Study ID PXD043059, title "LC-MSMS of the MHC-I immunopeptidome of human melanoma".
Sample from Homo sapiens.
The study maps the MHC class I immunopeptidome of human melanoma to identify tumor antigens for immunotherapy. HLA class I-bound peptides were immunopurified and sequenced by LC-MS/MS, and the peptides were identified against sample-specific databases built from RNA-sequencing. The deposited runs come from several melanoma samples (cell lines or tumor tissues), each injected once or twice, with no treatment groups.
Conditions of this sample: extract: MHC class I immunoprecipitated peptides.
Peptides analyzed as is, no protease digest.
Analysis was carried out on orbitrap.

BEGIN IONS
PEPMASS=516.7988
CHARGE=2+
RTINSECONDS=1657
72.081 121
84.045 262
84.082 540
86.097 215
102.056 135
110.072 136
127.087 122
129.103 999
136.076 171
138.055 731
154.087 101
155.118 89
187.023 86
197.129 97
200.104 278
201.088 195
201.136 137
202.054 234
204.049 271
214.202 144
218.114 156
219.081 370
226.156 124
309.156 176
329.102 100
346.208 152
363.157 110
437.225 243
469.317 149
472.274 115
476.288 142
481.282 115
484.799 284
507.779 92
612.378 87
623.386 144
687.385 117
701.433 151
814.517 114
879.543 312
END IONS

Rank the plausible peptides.
AM(+15.99)INKLKQA - 99%

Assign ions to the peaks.
immonium Q-NH3 at 84.045; immonium K-NH3 at 84.082; immonium L/I at 86.097; y(2)-H2O at 200.104; y(2)-NH3 at 201.088; y(2) at 218.114; b(2) at 219.081; y(3) at 346.208; int. INKL at 469.317; b(8)^2 at 472.274; y(8)^2 at 481.282; precursor-CH4SO^2 at 484.799; b(6)-CH4SO at 623.386; b(6) at 687.385; y(6) at 701.433; y(7) at 814.517; b(8)-CH4SO at 879.543

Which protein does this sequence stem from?
Cullin-2 (CUL2, Q13617), residues 456 to 464.